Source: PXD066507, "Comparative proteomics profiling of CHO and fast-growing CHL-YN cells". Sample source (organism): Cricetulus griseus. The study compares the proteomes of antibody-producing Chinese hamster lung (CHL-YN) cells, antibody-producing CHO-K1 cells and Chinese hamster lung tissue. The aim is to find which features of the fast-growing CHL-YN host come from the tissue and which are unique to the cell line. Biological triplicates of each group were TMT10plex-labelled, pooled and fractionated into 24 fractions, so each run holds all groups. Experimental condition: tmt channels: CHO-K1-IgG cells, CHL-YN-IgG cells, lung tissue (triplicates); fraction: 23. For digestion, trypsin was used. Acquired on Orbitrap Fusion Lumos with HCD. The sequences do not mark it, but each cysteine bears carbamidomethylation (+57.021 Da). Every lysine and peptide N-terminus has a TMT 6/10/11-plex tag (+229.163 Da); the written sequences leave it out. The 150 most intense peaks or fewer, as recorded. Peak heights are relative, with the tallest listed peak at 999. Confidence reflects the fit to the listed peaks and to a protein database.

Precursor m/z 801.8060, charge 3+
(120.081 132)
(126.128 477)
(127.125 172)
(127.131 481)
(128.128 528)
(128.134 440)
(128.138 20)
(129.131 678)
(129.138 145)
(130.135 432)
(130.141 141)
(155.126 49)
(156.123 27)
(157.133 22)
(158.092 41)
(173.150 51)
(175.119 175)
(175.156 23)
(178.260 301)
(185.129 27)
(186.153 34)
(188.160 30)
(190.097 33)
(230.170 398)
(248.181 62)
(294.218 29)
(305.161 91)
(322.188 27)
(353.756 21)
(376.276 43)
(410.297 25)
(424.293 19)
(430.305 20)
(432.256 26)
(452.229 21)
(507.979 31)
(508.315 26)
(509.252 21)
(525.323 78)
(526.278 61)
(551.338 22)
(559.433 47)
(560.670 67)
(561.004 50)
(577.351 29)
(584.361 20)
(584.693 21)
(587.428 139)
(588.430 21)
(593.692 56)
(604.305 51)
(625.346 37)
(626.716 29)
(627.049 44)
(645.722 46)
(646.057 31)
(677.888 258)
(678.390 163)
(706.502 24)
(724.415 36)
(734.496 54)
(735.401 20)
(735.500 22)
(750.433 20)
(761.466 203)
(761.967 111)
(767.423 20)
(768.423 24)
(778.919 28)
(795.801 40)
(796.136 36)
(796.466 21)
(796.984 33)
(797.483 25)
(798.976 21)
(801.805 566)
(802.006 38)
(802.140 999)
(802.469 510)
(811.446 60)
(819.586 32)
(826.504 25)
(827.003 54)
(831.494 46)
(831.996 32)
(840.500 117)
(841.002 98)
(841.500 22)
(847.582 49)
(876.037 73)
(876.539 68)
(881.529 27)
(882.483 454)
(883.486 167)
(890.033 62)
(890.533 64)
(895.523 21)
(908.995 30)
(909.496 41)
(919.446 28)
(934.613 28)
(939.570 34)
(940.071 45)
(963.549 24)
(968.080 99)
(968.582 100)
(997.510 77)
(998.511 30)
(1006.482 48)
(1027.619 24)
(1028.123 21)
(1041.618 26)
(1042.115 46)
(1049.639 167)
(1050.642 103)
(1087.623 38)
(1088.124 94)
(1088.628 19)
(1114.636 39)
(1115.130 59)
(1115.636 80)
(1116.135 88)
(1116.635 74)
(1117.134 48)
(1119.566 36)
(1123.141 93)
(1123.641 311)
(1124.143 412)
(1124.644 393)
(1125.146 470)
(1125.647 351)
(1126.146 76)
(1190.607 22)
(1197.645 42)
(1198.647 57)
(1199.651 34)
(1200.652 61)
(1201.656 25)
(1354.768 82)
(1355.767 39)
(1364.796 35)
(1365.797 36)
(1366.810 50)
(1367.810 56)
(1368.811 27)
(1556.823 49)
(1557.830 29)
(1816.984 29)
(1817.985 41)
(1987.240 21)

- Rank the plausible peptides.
  * KFISDKDASVVGFFR (secure)

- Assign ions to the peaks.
  immonium F 120.081, reporter ion 126.128, reporter ion 127.125, reporter ion 127.131, reporter ion 128.128, reporter ion 128.134, reporter ion 128.138, reporter ion 129.131, reporter ion 129.138, reporter ion 130.135, reporter ion 130.141, y1-NH3 158.092, y1 175.119, tag ion 230.170, b1 2+ 294.218, y2-NH3 305.161, y2 322.188, b3 2+ 424.293, y3-NH3 452.229, y4-NH3 509.252, b5 2+ 525.323, y4 526.278, a1 559.433, b1 587.428, b1 iso1 588.430, y5 625.346, y10 2+ 677.888, y10 2+ iso1 678.390, a2 706.502, y6 724.415, b2 734.496, y11 2+ 735.401, b2 iso1 735.500, b7 2+ 761.466, b7 2+ iso1 761.967, y12 2+ 778.919, parent-H2O 3+ 795.801, parent-H2O 3+ iso1 796.136, parent-H2O 3+ iso2 796.466, b8 2+ 796.984, b8 2+ iso1 797.483, parent 3+ 801.805, parent 3+ iso1 802.140, parent 3+ iso2 802.469, y7 811.446, a3 819.586, b9-H2O 2+ 831.494, b9-H2O 2+ iso1 831.996, b9 2+ 840.500, b9 2+ iso1 841.002, b9 2+ iso2 841.500, b3 847.582, b10-NH3 2+ 881.529, y8 882.483, y8 iso1 883.486, b10 2+ 890.033, b10 2+ iso1 890.533, y14 2+ 908.995, y14 2+ iso1 909.496, b4 934.613, b11 2+ 939.570, b11 2+ iso1 940.071, b12 2+ 968.080, b12 2+ iso1 968.582, y9 997.510, y9 iso1 998.511, b13 2+ 1041.618, b13 2+ iso1 1042.115, b5 1049.639, b5 iso1 1050.642, y10 1354.768, y10 iso1 1355.767, y12 1556.823, y12 iso1 1557.830, y14 1816.984, y14 iso1 1817.985

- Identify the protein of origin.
  Protein disulfide-isomerase (Pdia3, Q91Z81), residues 147 to 161; the same sequence is also encoded elsewhere (other genes: 2).

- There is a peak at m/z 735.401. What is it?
  Ion: y11 2+. m/z: 735.401. Corresponds to the last 11 residues (DKDASVVGFFR), charge 2+.

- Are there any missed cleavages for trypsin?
  2 altogether: after K1 and K6.

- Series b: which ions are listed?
  b1, b2, b3, b4, b5, b7, b8, b9, b10, b11, b12 and b13.